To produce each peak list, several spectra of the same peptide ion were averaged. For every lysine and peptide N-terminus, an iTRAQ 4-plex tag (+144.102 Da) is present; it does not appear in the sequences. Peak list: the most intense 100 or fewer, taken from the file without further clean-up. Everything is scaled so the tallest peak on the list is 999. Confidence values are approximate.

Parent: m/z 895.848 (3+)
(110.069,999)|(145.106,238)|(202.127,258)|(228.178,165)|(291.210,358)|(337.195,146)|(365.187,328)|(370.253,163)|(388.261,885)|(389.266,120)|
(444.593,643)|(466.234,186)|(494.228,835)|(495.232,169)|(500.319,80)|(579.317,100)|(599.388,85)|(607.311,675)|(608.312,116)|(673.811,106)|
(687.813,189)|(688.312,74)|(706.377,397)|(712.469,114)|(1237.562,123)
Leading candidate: GYELVSGGTDNHLVLVNLKPK, 90%
Mods: only the fixed ones | Intensity explained: 86% | Backbone bonds with an ion: 9 of 20 | Protein: Serine hydroxymethyltransferase 1, mitochondrial (SHM1, Q9SZJ5) | Organism: Arabidopsis thaliana
Labelled peaks: imm H = 110.069; y2 = 388.261; b3 = 494.228; b4 = 607.311; b5 = 706.377; y1 = 291.210; b2 = 365.187; b1 = 202.127; tag ion = 145.106; b12²⁺ = 687.813; a3 = 466.234; b3 isotope = 495.232; y2-H2O = 370.253; a2 = 337.195; b11 = 1237.562; y2 isotope = 389.266; b4 isotope = 608.312; a4 = 579.317; int(VNLK) = 599.388; int(NLK) = 500.319; b12²⁺ isotope = 688.312

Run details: The sample analysed here came from Arabidopsis thaliana. Fragmented using HCD.